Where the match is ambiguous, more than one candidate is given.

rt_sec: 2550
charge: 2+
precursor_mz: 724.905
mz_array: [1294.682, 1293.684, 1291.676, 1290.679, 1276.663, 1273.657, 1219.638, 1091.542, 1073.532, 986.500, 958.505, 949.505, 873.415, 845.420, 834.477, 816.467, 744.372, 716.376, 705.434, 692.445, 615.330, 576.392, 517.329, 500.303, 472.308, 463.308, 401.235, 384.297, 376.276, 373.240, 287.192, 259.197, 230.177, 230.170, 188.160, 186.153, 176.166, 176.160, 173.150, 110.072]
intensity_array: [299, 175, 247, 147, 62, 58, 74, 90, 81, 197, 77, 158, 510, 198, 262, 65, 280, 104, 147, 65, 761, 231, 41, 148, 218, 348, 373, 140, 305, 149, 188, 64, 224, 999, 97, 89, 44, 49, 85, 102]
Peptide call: (tmt)-GNVDEELSK(tmt)
ID confidence: very high, 99%
Calculated mass: 1447.7924 Da
Species: Homo sapiens
Precursor neutral mass: 1447.795 Da
Order not fixed by the main ion series: none
Interpreted peaks:
y1	376.28
y2	463.31
y3	576.39
y4	705.43
y5	834.48
y6	949.51
b1	287.19
b2	401.24
b3	500.30
b4	615.33
b5	744.37
b6	873.42
b7	986.50
b8	1073.53
y5-H2O	816.47
a1	259.20
a2	373.24
a3	472.31
a5	716.38
a6	845.42
a7	958.51
tag ion	230.17

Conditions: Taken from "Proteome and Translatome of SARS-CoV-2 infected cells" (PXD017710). Biological source: Homo sapiens. Recorded for this sample: run type: fraction series; material: cells; fraction: 1. Proteolytic enzyme: trypsin. Spectra from Q Exactive HF, fragmentation method HCD.